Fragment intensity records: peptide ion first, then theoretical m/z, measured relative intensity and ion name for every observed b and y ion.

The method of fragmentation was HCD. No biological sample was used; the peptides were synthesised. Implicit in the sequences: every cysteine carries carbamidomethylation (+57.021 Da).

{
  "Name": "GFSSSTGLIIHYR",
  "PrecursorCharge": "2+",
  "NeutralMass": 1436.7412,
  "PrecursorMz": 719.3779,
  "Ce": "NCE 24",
  "productMz": [617.333,871.515,175.119,701.409,588.325,475.241,972.562,1059.595,338.182,573.817,205.097,850.430,292.129,1263.637,1233.659,963.515,1146.627,379.161,1100.573],
  "ab": [1.00,0.76,0.75,0.73,0.70,0.60,0.51,0.36,0.32,0.28,0.26,0.25,0.23,0.23,0.20,0.15,0.15,0.14,0.13],
  "label": ["y(11)²⁺","y(7)","y(1)","y(5)","y(4)","y(3)","y(8)","y(9)","y(2)","y(10)²⁺","b(2)","b(9)","b(3)","b(12)","y(11)","b(10)","y(10)","b(4)","b(11)"]
}

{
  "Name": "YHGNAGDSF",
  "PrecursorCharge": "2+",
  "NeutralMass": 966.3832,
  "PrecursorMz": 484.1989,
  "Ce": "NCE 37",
  "productMz": [166.086,301.130,253.118,715.279,543.231,358.151,600.253,472.194,802.311,300.630],
  "ab": [1.00,0.79,0.31,0.17,0.16,0.16,0.15,0.13,0.05,0.01],
  "label": ["y(1)","b(2)","y(2)","b(7)","b(5)","b(3)","b(6)","b(4)","b(8)","b(6)²⁺"]
}

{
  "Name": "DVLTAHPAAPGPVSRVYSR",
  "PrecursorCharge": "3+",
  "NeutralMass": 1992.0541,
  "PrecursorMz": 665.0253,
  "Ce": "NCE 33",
  "productMz": [678.873,747.402,833.445,782.921,215.103,559.309,630.346,637.330,328.187,594.828,889.987,429.234,175.119,500.271,1117.611,876.457,524.283,1030.532,262.151,1188.648,805.420,657.346,680.384,1356.738,425.214,384.212],
  "ab": [1.00,0.17,0.10,0.09,0.09,0.07,0.06,0.05,0.04,0.04,0.04,0.03,0.02,0.02,0.01,0.01,0.01,0.01,0.01,0.01,0.01,0.01,0.01,0.01,0.01,0.01],
  "label": ["y(13)²⁺","y(14)²⁺","y(16)²⁺","y(15)²⁺","b(2)","y(10)²⁺","y(12)²⁺","b(6)","b(3)","y(11)²⁺","y(17)²⁺","b(4)","y(1)","b(5)","y(10)","b(9)","y(4)","b(11)","y(2)","y(11)","b(8)","b(14)²⁺","y(5)","y(13)","y(3)","y(6)²⁺"]
}